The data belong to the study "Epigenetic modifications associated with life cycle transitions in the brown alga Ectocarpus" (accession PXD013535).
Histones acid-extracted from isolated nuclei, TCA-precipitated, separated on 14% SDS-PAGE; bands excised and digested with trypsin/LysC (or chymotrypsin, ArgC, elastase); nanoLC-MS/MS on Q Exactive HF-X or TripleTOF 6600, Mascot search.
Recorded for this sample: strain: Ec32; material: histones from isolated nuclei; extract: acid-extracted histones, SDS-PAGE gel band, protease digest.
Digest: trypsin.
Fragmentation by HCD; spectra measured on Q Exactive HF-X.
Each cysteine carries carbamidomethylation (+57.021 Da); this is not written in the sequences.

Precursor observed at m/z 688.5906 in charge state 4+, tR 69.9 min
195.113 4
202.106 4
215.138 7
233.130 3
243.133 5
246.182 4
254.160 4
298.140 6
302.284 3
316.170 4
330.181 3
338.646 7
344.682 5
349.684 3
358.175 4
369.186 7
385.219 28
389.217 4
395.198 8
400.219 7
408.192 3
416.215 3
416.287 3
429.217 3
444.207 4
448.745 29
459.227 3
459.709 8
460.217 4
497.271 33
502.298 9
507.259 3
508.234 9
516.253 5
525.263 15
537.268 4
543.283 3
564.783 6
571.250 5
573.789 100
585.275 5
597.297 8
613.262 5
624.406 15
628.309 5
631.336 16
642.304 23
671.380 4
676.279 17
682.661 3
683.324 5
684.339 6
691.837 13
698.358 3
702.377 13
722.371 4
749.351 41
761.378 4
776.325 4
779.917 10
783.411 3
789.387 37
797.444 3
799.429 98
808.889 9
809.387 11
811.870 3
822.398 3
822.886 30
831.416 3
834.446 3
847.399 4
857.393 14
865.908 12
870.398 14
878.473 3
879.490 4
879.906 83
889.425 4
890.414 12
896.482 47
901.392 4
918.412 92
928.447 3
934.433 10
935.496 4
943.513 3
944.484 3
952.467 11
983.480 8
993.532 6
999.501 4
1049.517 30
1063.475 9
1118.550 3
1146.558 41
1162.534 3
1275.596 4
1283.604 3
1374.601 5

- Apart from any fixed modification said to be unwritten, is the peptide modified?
  Modifications to report: none.

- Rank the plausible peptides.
  RLDPDTGDIYHVDFNPPPAEIVDR, probability 0.99

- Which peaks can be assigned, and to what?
  y(3)++ (195.113); int EI-CO (215.138); int EI (243.133); int PAE (298.140); y(5)++ (316.170); b(7)-H2O++ (369.186); b(3) (385.219); y(3) (389.217); y(7)++ (400.219); y(8)++ (448.745); y(9)++ (497.271); y(4) (502.298); b(5) (597.297); y(5) (631.336); b(11)++ (642.304); b(12)-NH3++ (683.324); p-NH3++++ (684.339); b(12)++ (691.837); y(6) (702.377); b(13)++ (749.351); y(7) (799.429); b(14)++ (822.886); b(8) (870.398); y(8)-H2O (878.473); b(15)++ (879.906); y(8) (896.482); b(9) (983.480); y(9) (993.532); b(11) (1283.604)

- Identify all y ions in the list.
  y3, y4, y5, y6, y7, y8 and y9.

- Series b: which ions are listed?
  b3, b5, b8, b9, b11, b12, b13, b14 and b15.

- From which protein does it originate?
  Adenylate kinase (ADK, D7FQE8), residues 243 to 266.